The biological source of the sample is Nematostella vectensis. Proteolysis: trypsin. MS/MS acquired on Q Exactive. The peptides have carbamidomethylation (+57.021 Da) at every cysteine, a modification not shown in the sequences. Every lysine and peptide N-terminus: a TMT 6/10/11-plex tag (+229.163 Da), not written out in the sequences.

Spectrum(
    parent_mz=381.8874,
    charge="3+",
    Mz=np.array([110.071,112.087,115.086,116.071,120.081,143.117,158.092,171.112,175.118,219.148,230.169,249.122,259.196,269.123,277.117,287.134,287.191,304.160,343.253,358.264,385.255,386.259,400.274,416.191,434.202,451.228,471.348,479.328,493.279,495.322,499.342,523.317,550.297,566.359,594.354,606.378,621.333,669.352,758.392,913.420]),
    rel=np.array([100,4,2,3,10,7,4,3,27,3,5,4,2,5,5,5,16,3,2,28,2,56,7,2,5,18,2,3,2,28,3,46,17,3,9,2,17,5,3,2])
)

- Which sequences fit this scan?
  GVHAVFER, 99%

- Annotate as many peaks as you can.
  Imm-H = 110.071 | Imm-R-NH3 = 112.087 | Imm-F = 120.081 | internal-AV-CO = 143.117 | y1-NH3+ = 158.092 | internal-AV = 171.112 | y1+ = 175.118 | cleaved tag = 230.169 | internal-FE-CO = 249.122 | a1+ = 259.196 | internal-FE = 277.117 | y2-NH3+ = 287.134 | b1+ = 287.191 | y2+ = 304.160 | a2+ = 358.264 | b2+ = 386.259 | y3-NH3+ = 434.202 | y3+ = 451.228 | a3+ = 495.322 | b3+ = 523.317 | y4+ = 550.297 | a4+ = 566.359 | b4+ = 594.354 | y5+ = 621.333 | y6+ = 758.392

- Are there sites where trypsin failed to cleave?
  Missed sites: 0.